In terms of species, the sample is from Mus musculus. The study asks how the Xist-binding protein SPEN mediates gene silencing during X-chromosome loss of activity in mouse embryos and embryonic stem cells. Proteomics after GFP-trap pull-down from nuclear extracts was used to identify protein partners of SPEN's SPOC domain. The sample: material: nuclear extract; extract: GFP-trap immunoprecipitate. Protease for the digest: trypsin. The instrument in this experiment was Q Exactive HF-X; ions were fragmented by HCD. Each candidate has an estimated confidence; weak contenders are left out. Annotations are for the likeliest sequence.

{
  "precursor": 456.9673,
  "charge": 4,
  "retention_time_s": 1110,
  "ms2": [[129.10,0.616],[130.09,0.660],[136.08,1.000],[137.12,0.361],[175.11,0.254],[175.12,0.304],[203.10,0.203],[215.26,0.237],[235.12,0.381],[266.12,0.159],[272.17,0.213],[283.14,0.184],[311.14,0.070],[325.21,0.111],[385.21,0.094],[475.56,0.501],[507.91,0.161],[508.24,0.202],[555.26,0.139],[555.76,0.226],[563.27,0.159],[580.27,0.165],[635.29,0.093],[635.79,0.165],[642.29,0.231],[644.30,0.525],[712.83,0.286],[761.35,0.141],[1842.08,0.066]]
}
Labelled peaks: 175.12 = y1, 580.27 = y9++, 644.30 = y10++, 203.10 = b2, 712.83 = b12++, 475.56 = b12+++, 761.35 = b13++, 507.91 = b13+++, 635.29 = y10-H2O++, 635.79 = y10-NH3++, 175.11 = a2, 508.24 = b13+++ iso1
Assignment: TTTPHQETENERPER, high, 90%
PTMs: none; Calculated monoisotopic mass: 1823.8398 Da; Precursor error: +0.2 ppm; Share of listed intensity explained: 38%; Backbone bonds with an ion: 6 of 14; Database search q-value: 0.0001; Protein match: Midasin (Mdn1, A2ANY6); Protein positions: 5235-5249; Organism: Mus musculus; Neutral mass: 1823.840 Da